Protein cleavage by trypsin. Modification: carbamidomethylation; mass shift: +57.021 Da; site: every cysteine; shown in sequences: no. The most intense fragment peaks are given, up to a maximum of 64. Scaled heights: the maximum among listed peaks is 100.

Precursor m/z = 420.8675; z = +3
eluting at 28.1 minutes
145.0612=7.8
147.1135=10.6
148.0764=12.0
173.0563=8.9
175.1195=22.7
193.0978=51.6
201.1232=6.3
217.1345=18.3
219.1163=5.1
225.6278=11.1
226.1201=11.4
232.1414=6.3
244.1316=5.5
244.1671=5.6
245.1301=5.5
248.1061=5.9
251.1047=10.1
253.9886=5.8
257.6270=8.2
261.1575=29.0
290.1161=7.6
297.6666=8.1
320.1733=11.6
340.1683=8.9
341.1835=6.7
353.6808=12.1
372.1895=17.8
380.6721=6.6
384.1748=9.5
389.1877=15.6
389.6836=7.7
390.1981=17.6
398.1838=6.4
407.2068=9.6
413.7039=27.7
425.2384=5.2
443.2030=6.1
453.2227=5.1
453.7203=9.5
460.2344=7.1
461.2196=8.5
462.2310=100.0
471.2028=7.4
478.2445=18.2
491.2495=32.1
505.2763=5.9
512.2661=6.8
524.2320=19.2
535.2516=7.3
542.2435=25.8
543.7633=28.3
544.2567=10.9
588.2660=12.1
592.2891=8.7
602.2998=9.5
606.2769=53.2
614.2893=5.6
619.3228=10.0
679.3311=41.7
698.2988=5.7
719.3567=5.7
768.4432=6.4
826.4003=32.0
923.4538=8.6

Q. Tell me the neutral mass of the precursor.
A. 1259.581 Da = 3 × (m/z − 1.00728).

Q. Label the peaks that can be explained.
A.
y5	606.2769
y4	491.2495
y2	261.1575
b5	542.2435
b5-H2O	524.2320
b5-CH4SO	478.2445
y3-H2O	372.1895
y3	390.1981
y5-H2O	588.2660
b3-CH4SO	320.1733
y1	147.1135
b4-CH4SO	407.2068
b3	384.1748
b4	471.2028
y6	719.3567
y2-NH3	244.1316
a2	219.1163

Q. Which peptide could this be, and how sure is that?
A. M(ox)VHSALDTENK (prob. 99%)

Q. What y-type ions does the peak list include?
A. y1, y2, y3, y4, y5 and y6.

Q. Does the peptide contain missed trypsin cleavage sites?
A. Count: 0.

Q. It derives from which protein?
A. (thale cress) hypothetical protein (AXX17_At5g56720, A0A178UDG0), residues 195 to 205.

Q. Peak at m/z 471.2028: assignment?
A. You are looking at b4 at m/z 471.2028, which corresponds to the first 4 residues (MVHS), charge 1+.